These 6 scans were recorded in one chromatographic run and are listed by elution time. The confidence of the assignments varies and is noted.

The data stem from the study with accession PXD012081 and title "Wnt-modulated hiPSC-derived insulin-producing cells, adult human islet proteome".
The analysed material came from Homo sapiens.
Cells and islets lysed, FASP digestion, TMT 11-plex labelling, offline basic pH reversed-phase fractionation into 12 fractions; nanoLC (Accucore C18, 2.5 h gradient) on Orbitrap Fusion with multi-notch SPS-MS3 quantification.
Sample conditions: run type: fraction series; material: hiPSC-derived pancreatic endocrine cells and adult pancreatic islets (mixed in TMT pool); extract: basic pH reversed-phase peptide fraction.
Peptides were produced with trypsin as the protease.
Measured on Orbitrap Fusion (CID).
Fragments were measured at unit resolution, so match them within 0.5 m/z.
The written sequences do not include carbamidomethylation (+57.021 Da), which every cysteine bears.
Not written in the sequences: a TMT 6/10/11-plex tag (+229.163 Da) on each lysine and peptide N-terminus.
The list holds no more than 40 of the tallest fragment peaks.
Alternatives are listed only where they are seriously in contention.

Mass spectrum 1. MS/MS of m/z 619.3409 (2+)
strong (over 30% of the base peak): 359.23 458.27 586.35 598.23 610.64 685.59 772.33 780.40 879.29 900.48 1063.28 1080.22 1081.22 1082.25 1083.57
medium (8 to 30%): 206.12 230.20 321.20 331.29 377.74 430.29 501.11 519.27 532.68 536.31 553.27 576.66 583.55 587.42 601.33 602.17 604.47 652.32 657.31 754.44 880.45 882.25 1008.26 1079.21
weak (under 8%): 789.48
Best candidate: EVQVSQYR (99%)
Fragment annotation:
  610.64 parent-H2O 2+
  586.35 b(3)
  879.29 y(7)
  900.48 b(6)
  359.23 b(1)
  780.40 y(6)
  458.27 b(2)
  772.33 b(5)
  331.29 a(1)
  553.27 y(4)
  587.42 b(3) 13C
  652.32 y(5)
  321.20 y(2)-NH3
  880.45 y(7) 13C
  754.44 b(5)-H2O
  430.29 a(2)
  536.31 y(4)-NH3

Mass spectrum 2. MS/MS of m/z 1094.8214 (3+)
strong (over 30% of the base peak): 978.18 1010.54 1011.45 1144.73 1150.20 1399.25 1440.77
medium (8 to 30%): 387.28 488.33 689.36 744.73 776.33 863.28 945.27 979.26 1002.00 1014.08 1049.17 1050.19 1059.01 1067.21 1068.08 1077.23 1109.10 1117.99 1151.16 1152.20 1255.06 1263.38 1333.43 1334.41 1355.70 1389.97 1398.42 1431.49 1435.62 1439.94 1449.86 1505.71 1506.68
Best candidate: YGSGQQCCYTADGTQLLTADSSGGSTPDR (90%)
Fragment annotation:
  1010.54 b(16) 2+ or b(7)
  978.18 y(10)
  1150.20 y(12)
  979.26 y(10) 13C
  1151.16 y(12) 13C
  1117.99 b(18) 2+
  1049.17 y(11)
  689.36 y(7)
  1067.21 b(17) 2+
  1506.68 b(11) 13C
  863.28 y(9)
  387.28 y(3)
  488.33 y(4)
  1050.19 y(11) 13C
  1505.71 b(11)
  1398.42 b(25) 2+
  776.33 y(8)
  1333.43 b(9)
  1263.38 y(13)

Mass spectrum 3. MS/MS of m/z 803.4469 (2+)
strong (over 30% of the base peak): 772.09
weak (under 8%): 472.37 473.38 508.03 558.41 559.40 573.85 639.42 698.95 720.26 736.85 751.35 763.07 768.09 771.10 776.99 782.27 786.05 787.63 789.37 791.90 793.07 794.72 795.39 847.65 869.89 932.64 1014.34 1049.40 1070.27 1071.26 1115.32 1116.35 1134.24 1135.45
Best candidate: SNLM(+15.99)VATGDLAIR (45%); alternatively none of these (55%)
Fragment annotation:
  472.37 y(4)

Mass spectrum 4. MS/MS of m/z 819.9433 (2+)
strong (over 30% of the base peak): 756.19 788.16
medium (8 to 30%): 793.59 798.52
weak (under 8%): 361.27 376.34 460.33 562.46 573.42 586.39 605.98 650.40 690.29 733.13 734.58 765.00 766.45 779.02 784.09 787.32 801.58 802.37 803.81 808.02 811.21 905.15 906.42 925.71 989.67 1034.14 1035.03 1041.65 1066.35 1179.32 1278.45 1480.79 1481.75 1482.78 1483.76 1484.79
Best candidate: TVLM(+15.99)LADQM(+15.99)ISR (90%)
Fragment annotation:
  989.67 b(7)
  811.21 parent-H2O 2+
  650.40 y(5)
  803.81 b(5)
  690.29 b(4)

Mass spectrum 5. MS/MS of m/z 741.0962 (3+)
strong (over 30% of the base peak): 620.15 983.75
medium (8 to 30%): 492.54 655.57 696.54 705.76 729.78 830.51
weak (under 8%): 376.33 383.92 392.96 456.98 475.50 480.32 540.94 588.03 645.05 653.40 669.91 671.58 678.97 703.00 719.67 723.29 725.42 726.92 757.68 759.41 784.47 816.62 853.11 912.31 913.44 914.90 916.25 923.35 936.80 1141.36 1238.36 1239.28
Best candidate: VIQTLQAPPDVAPTSVTVR (90%)
Fragment annotation:
  620.15 y(12) 2+
  983.75 b(7)
  492.54 b(7) 2+
  655.57 y(13) 2+
  830.51 y(8)
  696.54 b(11) 2+
  759.41 y(7)
  784.47 b(5)
  671.58 b(4)
  653.40 b(4)-H2O

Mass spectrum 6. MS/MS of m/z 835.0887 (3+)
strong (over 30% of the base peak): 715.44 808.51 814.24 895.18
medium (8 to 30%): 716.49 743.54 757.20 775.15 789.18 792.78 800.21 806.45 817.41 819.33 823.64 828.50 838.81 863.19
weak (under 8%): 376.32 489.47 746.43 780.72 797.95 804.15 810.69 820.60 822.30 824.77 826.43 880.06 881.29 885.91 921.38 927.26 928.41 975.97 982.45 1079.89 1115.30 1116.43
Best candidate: DFWNQCM(+15.99)PDHVIPEIK (90%)
Fragment annotation:
  715.44 y(4)
  895.18 b(12) 2+
  789.18 b(10) 2+
  792.78 y(11) 2+
  716.49 y(4) 13C
  828.50 y(5)
  838.81 b(11) 2+
  376.32 y(1)
  810.69 y(5)-H2O
  489.47 y(2)
  885.91 b(12)-H2O 2+